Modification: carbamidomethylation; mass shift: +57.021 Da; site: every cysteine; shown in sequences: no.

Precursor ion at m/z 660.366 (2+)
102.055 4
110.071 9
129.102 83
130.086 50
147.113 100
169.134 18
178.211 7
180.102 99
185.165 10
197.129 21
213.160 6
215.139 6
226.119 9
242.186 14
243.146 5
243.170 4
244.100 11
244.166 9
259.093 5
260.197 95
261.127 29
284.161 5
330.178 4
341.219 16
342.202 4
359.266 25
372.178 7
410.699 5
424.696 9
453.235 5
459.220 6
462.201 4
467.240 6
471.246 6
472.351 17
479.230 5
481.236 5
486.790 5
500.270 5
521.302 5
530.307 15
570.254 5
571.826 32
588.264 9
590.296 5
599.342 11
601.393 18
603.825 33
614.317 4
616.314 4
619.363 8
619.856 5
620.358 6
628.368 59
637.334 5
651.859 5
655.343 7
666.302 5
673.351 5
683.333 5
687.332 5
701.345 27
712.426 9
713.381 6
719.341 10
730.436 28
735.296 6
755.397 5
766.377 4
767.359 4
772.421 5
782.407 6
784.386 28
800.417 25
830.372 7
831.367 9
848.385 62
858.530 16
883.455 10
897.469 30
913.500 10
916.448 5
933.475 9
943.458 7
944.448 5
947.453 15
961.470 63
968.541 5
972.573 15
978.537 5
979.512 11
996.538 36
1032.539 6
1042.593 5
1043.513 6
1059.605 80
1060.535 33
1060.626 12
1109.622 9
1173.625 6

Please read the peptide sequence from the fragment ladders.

Charge 2+ and m/z 660.366 put the neutral mass of the precursor at 1318.717 Da.

From the C-terminus, the y series, with water plus one proton (19.018) as its origin:
y1 147.113: +128.095 = K
y2 260.197: +113.084 = L/I
y3 359.266: +99.069 = V
y4 472.351: +113.085 = L/I
y5 601.393: +129.042 = E
y6 730.436: +129.043 = E
y7 858.530: +128.094 = K
y8 972.573: +114.043 = N
y9 1059.605: +87.032 = S
MH+ exceeds the last y ion by 260.12, corresponding to tentatively L/I + M(+15.99), or P + Y, order unknown

The b-ion series, read from the N-terminus, with a start of 1.007 (one proton):
b2 261.127: +260.120 = tentatively L/I + M(+15.99), or P + Y, order unknown
b4 462.201: +201.074 = tentatively N + S, order unknown
b5 590.296: +128.095 = K
b6 719.341: +129.045 = E
b7 848.385: +129.044 = E
b8 961.470: +113.085 = L/I
b9 1060.535: +99.065 = V
b10 1173.625: +113.090 = L/I
Remainder from the last b ion to MH+ minus water: 128.09 = K

Partial sequence: {260.120}SNKEELVLK. Leu and Ile weigh the same, so both are written L.

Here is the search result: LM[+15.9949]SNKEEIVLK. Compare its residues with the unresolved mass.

260.120 = LM[+15.9949] (calculated 260.119)
Calculated mass 1318.717 Da; observed 1318.717 Da.

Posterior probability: 99%
Fragment matches: 102.055 (imm(E)), 129.102 (y1-18), 130.086 (y1-17), 147.113 (y1), 185.165 (IV-28 internal), 197.129 (b2-64), 213.160 (IV internal), 242.186 (y2-18), 243.146 (NK internal), 243.170 (y2-17), 259.093 (EE internal), 260.197 (y2), 261.127 (b2), 284.161 (b3-64), 330.178 (SNK internal), 342.202 (EIV internal), 359.266 (y3), 372.178 (EEI internal), 424.696 (b7^2), 459.220 (SNKE internal), 462.201 (b4), 471.246 (EEIV internal), 472.351 (y4), 481.236 (b8^2), 486.790 (y8^2), 500.270 (KEEI internal), 521.302 (y9-18^2), 530.307 (y9^2), 571.826 (y10-64^2), 590.296 (b5), 601.393 (y5), 603.825 (y10^2), 628.368 (parent-64^2), 651.859 (parent-17^2), 655.343 (b6-64), 712.426 (y6-18), 719.341 (b6), 730.436 (y6), 784.386 (b7-64), 830.372 (b7-18), 848.385 (b7), 858.530 (y7), 897.469 (b8-64), 933.475 (a8), 943.458 (b8-18), 944.448 (b8-17), 961.470 (b8), 972.573 (y8), 996.538 (b9-64), 1032.539 (a9), 1043.513 (b9-17), 1059.605 (y9), 1060.535 (b9), 1060.626 (y9 M+1), 1109.622 (b10-64), 1173.625 (b10)